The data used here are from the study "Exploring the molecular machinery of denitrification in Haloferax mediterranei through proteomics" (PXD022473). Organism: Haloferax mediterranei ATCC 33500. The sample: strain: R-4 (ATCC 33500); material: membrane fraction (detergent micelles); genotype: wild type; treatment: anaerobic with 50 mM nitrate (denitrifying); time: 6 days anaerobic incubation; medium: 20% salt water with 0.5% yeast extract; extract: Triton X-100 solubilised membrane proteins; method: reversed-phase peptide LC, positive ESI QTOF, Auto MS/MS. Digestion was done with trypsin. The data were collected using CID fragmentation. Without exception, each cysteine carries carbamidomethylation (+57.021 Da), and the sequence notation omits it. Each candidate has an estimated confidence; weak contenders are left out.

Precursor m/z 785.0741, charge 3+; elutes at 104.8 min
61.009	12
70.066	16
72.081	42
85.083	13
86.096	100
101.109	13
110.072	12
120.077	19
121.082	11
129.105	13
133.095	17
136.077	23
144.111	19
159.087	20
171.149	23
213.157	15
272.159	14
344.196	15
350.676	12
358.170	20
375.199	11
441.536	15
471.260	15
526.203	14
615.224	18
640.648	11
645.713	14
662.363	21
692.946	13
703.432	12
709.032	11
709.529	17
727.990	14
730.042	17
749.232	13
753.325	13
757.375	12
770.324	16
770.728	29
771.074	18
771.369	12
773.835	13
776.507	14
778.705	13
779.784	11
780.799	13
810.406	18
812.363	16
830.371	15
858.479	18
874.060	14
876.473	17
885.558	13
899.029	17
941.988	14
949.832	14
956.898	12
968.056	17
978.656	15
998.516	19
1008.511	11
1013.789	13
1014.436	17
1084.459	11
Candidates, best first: not identified
Measured neutral mass: 2352.200 Da